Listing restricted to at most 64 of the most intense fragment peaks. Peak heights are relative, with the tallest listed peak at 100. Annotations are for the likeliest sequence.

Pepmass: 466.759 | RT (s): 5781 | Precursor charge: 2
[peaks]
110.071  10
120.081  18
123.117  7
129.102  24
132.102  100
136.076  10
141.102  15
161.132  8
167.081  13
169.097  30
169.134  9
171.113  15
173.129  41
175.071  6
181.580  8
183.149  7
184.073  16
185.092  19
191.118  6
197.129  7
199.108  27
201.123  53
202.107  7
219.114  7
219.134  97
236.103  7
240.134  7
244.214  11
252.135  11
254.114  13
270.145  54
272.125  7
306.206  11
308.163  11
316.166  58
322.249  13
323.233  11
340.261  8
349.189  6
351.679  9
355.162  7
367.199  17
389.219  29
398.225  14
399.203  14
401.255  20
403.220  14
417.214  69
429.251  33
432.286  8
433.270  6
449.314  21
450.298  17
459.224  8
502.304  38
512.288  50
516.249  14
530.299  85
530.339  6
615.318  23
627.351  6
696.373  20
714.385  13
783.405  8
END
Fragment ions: 132.102 (y1), 219.134 (y2), 403.220 (y4), 199.108 (b2), 270.145 (b3), 417.214 (b4), 530.299 (b5), 627.351 (b6), 714.385 (b7), 201.123 (y2-H2O), 252.135 (b3-H2O), 399.203 (b4-H2O), 512.288 (b5-H2O), 696.373 (b7-H2O), 783.405 (b8-H2O), 171.113 (a2), 389.219 (a4), 502.304 (a5), 141.102 (internal-PA-CO), 167.081 (internal-PS-H2O), 169.097 (internal-PA), 175.071 (internal-SS), 185.092 (internal-PS), 191.118 (internal-AF-CO), 219.114 (internal-AF), 254.114 (internal-PSS-H2O), 272.125 (internal-PSS), 316.166 (internal-PAF), 429.251 (internal-PAFL), 120.081 (imm. F)
ID: TPAFLPSSL, confident
Share of listed intensity explained: 69%
Residues the ladder does not order: T1-P2

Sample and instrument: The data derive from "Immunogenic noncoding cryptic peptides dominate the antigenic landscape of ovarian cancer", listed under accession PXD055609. Sample origin: Homo sapiens. Recorded for this sample: clinical group: metastatic ovarian cancer; extract: HLA class I immunopeptidome. The workflow contained no protease digestion step. Fragment spectra were generated by HCD and measured on Orbitrap Eclipse.